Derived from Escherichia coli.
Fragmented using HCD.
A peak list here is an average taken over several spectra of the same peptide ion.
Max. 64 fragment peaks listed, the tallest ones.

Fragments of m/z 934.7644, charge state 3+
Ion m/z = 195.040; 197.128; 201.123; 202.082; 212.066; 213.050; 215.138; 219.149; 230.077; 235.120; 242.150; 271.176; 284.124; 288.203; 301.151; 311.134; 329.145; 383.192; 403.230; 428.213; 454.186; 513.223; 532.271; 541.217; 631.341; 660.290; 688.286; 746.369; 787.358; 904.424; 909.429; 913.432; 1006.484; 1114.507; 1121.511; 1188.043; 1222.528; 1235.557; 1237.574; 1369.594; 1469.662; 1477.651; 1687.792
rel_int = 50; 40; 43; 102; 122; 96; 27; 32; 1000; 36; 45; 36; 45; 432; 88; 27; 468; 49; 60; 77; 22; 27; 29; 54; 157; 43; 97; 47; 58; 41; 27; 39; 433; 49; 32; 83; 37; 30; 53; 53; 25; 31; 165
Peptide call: DNVVFSC[Carbamidomethyl]GVHPLNQNDPYDVEDLR (99%)
Molecular formula: C120H180N34O42S | Monoisotopic mass: 2801.2715 Da | Protein: Uncharacterized metal-dependent hydrolase YcfH (ycfH, P0AFQ7) | Location: 58-81 | Residues the ladder does not order: D1-N2, S6-H10, P11-L12, N13-Q14, L23-R24
Fragment annotation:
202.082: a2+
212.066: b2-H2O+
213.050: b2-NH3+
230.077: b2+
235.120: internal HP
271.176: y2-NH3+
288.203: y2+
301.151: a3+
311.134: b3-H2O+
329.145: b3+
403.230: y3+
428.213: b4+
454.186: internal C[Carbamidomethyl]GVH
532.271: y4+
631.341: y5+
746.369: y6+
787.358: y13-NH3++
904.424: y15-NH3++
909.429: y7+
1006.484: y8+
1114.507: y19++
1121.511: y9+
1188.043: y20++
1235.557: y10+
1237.574: y21++
1477.651: y12+
1687.792: y14+